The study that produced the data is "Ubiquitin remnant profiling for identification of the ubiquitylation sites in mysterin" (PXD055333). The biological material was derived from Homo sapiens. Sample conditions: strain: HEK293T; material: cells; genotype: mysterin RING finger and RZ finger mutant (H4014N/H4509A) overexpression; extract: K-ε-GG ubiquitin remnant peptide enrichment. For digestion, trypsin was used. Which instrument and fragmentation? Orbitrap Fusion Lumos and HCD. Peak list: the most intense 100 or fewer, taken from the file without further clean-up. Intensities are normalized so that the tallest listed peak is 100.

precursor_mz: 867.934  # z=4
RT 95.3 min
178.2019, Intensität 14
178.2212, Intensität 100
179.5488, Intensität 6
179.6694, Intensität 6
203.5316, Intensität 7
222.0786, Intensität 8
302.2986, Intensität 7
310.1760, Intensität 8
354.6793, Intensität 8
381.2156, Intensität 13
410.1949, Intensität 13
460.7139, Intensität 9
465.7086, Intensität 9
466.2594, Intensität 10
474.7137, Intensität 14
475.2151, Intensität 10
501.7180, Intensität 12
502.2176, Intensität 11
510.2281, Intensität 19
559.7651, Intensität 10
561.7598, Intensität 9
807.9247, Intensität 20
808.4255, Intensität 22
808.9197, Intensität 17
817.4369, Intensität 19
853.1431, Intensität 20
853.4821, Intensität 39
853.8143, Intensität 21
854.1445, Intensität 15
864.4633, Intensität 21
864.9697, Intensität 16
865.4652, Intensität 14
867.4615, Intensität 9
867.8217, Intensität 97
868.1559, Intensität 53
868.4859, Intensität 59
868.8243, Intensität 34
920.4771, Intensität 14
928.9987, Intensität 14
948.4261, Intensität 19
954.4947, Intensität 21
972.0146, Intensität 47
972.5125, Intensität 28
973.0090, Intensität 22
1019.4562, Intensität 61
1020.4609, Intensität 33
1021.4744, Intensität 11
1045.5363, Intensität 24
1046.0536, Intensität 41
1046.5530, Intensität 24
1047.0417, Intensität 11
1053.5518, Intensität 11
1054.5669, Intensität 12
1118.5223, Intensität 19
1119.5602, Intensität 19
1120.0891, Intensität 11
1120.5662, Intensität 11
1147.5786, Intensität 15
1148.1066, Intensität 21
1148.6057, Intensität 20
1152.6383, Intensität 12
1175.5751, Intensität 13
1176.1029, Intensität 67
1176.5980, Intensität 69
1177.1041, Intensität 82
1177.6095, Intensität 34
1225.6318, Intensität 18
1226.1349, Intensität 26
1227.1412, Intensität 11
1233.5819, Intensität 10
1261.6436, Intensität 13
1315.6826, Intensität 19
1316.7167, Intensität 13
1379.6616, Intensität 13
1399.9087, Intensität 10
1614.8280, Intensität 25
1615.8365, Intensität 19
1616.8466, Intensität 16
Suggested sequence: YRQENQEAVGGFFSQIGELYVVHHLWAYK
Reliability: almost certain
Monoisotopic mass: 3467.7051 Da
Measured neutral mass: 3467.707 Da
Labelled peaks:
  310.18 y2
  381.22 y3
  410.19 b6++
  465.71 b7-H2O++
  474.71 b7++
  475.22 b7++ 13C
  501.72 b8-NH3++
  502.22 b8-NH3++ 13C
  510.23 b8++
  559.77 b9++
  807.92 y13++
  808.43 y13++ 13C
  808.92 y13++ 13C2
  817.44 y6
  864.46 y14++
  864.97 y14++ 13C
  865.47 y14++ 13C2
  948.43 b7
  954.49 y7
  972.01 y16++
  972.51 y16++ 13C
  973.01 y16++ 13C2
  1019.46 b8
  1020.46 b8 13C
  1045.54 y17++
  1053.55 y8
  1118.52 b9
  1147.58 y19++
  1152.64 y9
  1176.10 y20++
  1176.60 y20++ 13C
  1177.10 y20++ 13C2
  1177.61 y20++ 13C3
  1225.63 y21++
  1226.13 y21++ 13C
  1315.68 y10
  1614.83 y13
  1615.84 y13 13C
  1616.85 y13 13C2